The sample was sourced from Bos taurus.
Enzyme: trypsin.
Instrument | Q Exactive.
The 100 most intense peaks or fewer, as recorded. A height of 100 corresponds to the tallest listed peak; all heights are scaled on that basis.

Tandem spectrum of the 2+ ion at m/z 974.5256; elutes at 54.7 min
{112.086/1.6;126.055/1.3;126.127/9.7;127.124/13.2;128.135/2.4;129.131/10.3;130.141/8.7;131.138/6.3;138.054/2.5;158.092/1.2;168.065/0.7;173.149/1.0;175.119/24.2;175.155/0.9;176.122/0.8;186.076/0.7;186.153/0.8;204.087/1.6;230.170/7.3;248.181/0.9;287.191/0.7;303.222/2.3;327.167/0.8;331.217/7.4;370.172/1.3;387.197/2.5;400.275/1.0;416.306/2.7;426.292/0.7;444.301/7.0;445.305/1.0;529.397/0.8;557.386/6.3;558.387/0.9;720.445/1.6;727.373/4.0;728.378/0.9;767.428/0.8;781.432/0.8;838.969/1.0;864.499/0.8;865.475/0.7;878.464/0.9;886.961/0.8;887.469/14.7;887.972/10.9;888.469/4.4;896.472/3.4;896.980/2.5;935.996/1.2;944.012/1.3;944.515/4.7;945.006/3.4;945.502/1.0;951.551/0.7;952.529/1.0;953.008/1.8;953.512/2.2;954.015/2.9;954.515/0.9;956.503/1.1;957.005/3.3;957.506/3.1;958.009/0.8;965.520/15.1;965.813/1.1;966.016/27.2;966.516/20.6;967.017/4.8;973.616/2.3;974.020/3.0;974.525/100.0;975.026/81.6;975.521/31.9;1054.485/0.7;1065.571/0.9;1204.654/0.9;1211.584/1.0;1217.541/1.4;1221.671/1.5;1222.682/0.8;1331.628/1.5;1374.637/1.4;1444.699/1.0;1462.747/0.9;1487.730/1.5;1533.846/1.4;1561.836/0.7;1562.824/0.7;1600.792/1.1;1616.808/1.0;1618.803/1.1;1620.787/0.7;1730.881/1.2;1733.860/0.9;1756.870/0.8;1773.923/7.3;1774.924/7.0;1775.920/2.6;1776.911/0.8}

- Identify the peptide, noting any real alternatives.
  [+229.1629]-TIIYSGNSRPSGVPDR
Certainty: 90%

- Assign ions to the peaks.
  112.086 is R-17 immonium, 126.127 is reporter ion, 127.124 is reporter ion, 128.135 is reporter ion, 129.131 is reporter ion, 130.141 is reporter ion, 131.138 is reporter ion, 158.092 is y1-17, 175.119 is y1, 176.122 is y1 isotope, 230.170 is whole tag, 303.222 is a1, 331.217 is b1, 370.172 is y3-17, 387.197 is y3, 416.306 is a2, 426.292 is b2-18, 444.301 is b2, 445.305 is b2 isotope, 529.397 is a3, 557.386 is b3, 558.387 is b3 isotope, 720.445 is b4, 727.373 is y7, 728.378 is y7 isotope, 781.432 is b13^2+, 864.499 is b6, 865.475 is y8-18, 878.464 is b15-18^2+, 887.469 is b15^2+, 887.972 is b15^2+ isotope, 888.469 is b15^2+ 2nd isotope, 965.520 is parent-18^2+, 966.016 is parent-17^2+, 966.516 is parent-17^2+ isotope, 967.017 is parent-17^2+ 2nd isotope, 974.525 is parent^2+, 975.026 is parent^2+ isotope, 975.521 is parent^2+ 2nd isotope, 1065.571 is b8, 1204.654 is b9-17, 1211.584 is y12-17, 1221.671 is b9, 1222.682 is b9 isotope, 1374.637 is y13-17, 1487.730 is y14-17, 1533.846 is a13, 1561.836 is b13, 1600.792 is y15-17, 1773.923 is b15, 1774.924 is b15 isotope, 1775.920 is b15 2nd isotope, 1776.911 is b15 3rd isotope